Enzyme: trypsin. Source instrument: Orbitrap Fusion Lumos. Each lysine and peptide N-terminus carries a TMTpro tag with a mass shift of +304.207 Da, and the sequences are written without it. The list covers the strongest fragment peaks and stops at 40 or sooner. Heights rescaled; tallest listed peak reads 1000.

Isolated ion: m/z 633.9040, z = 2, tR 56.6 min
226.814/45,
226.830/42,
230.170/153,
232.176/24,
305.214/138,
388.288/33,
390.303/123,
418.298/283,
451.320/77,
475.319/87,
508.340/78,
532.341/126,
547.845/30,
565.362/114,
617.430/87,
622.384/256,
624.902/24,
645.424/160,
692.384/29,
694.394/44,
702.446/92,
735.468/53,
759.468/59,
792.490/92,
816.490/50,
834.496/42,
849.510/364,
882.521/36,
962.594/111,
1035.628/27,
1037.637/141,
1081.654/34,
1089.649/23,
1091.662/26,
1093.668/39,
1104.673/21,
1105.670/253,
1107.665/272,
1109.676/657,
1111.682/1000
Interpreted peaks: 451.320 [y1], 508.340 [y2], 565.362 [y3], 622.384 [y4], 735.468 [y5], 792.490 [y6], 849.510 [y7], 418.298 [b1], 475.319 [b2], 532.341 [b3], 645.424 [b4], 702.446 [b5], 759.468 [b6], 816.490 [b7], 390.303 [a1], 617.430 [a4], 624.902 [prec-H2O^2], 305.214 [intact tag]
First choice: LGGLGGGK, high, 99%
Mods: only the fixed ones
Elemental formula: C44[13C]14H101N11[15N]4O15
Theoretical neutral mass: 1265.7953 Da
Precursor mass error: -1.4 ppm
Matched intensity: 42%
Backbone bonds with an ion: 7 of 7
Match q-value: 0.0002
Order taken from the database: none